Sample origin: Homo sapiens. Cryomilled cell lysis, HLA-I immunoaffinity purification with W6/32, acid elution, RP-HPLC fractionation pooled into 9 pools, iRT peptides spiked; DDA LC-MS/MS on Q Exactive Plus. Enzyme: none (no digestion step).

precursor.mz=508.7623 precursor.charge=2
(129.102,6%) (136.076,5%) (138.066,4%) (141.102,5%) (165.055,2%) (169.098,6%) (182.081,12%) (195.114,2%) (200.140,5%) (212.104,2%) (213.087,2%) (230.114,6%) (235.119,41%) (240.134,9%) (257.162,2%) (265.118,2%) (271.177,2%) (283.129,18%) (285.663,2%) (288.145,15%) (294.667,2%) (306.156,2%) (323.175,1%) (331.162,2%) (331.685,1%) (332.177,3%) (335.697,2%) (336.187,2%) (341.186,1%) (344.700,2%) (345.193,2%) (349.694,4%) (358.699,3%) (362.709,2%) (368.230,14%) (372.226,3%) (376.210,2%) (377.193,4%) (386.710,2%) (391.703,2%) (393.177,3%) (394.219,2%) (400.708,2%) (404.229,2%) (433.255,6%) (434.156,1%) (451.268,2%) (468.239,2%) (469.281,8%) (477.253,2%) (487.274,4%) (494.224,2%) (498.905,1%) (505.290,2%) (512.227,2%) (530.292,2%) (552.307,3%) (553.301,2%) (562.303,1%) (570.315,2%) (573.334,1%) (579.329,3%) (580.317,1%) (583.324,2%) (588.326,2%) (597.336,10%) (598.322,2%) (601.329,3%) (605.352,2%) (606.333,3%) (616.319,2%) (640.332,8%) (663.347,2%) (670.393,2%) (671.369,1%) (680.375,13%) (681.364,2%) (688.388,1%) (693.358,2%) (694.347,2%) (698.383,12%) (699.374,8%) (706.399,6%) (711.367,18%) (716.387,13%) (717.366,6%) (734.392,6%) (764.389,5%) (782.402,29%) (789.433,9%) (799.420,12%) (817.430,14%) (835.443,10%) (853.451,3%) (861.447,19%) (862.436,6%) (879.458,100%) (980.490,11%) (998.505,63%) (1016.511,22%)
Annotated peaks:
879.458  y8
235.119  b2
782.402  y7
1016.511  parent
861.447  y8-H2O
283.129  y2
711.367  y6
288.145  b3-H2O
817.430  b8-H2O
368.230  internal PAAK
716.387  b7-H2O
182.081  y1
835.443  b8
597.336  internal PAAKTQ
240.134  internal PAA
640.332  y5
169.098  internal PA
230.114  internal TQ
862.436  y8-NH3
706.399  a7
717.366  b7-NH3
734.392  b7
764.389  y7-H2O
141.102  internal PA-CO
200.140  internal AK
136.076  imm. Y
377.193  b4
487.274  b5-H2O
358.699  b7-H2O^2
606.333  b6
372.226  internal AAKT
393.177  y3-H2O
391.703  y7^2
265.118  y2-H2O
588.326  b6-H2O
494.224  y4-H2O
294.667  b6-H2O^2
693.358  y6-H2O
212.104  internal TQ-H2O
505.290  b5
512.227  y4
271.177  internal AAK
331.162  internal TQT
306.156  b3
694.347  y6-NH3
Rank 1: HPAAKTQTY
Assignment confidence: firm, 99%
Elemental formula: C45H69N13O14; Theoretical neutral mass: 1015.5087 Da; Explained intensity: 65%; Bonds covered: 8 of 8; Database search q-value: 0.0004; Taxon: Homo sapiens; Precursor neutral mass: 1015.510 Da; Residues whose order the peaks leave open: none